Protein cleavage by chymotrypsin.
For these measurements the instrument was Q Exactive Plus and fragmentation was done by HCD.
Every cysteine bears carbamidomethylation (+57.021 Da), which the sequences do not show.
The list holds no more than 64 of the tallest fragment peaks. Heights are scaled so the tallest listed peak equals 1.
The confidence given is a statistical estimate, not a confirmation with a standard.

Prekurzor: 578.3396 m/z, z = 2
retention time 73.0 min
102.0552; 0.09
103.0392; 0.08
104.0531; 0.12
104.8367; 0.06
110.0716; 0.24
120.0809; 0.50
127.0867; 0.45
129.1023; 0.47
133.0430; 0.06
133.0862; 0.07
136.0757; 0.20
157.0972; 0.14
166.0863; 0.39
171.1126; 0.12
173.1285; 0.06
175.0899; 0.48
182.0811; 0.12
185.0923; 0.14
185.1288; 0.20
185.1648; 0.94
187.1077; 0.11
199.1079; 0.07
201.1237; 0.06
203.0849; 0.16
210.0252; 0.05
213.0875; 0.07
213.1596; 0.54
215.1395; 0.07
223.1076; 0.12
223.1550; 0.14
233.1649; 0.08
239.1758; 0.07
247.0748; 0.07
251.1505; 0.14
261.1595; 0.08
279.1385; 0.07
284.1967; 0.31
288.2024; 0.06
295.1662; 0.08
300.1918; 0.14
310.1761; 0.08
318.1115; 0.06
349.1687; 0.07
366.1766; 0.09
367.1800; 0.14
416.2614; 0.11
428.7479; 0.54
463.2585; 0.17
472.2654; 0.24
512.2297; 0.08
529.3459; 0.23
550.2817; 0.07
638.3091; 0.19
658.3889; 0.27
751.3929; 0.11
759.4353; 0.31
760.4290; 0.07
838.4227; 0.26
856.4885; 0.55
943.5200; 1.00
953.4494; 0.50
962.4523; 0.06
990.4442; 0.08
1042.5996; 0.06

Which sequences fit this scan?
{"LVSPTEIQRL": "near certain"}

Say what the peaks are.
- imm(E), 102.0552
- internal SP-CO, 157.0972
- internal PT-CO, 171.1126
- internal SP, 185.0923
- a2, 185.1648
- internal VS, 187.1077
- internal PT, 199.1079
- b2, 213.1596
- y2, 288.2024
- b3, 300.1918
- y3, 416.2614
- y7^2, 428.7479
- y8-H2O^2, 463.2585
- y8^2, 472.2654
- y4, 529.3459
- y5, 658.3889
- y6, 759.4353
- y7, 856.4885
- y8, 943.5200